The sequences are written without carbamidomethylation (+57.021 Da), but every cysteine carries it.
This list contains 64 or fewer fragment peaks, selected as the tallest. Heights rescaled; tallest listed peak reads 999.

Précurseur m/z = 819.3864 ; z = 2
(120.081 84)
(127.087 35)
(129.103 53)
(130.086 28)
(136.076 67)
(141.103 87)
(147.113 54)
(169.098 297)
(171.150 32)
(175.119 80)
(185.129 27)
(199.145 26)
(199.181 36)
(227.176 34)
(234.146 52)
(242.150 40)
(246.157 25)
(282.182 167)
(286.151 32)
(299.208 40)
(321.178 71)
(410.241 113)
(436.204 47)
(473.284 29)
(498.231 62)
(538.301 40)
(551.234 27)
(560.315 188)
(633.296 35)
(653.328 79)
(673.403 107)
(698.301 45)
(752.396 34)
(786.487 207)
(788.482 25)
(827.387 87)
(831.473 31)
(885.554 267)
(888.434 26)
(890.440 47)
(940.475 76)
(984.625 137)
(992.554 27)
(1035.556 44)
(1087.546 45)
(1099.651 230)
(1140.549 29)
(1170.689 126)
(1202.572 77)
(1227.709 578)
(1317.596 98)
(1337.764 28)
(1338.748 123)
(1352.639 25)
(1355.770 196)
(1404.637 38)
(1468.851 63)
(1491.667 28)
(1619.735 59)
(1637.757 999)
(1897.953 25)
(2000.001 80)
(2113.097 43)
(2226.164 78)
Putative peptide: [+27.9949]-TRPDLSEIFDDSSK [50%]; T[+27.9949]RPDLSEIFDDSSK [35%]
The doubt is over which residue is modified.
What each peak is, taking the likeliest candidate: b(11) at 1317.60; b(7) at 827.39; Imm-F at 120.08; b(10) at 1202.57; b(8) at 940.48; y(3) at 321.18; b(4) at 498.23; y(1) at 147.11; y(1)-H2O at 129.10; y(2) at 234.15; y(4) at 436.20; b(9) at 1087.55; y(6) at 698.30; b(12) at 1404.64; b(2) at 286.15; y(10) at 1140.55; y(1)-NH3 at 130.09; b(13) at 1491.67; y(5) at 551.23; y(12) at 1352.64

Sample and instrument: The sample analysed here came from Enterobacter cloacae. Conditions of this sample: strain: ATCC 23355; material: cell lysate; extract: streptavidin enrichment of click-labelled proteins. Enzymatic digestion was performed using trypsin. Data were collected on Q Exactive Plus. Peaks come from MaxQuant's processed lists, in which most multiply charged fragments are given as 1+.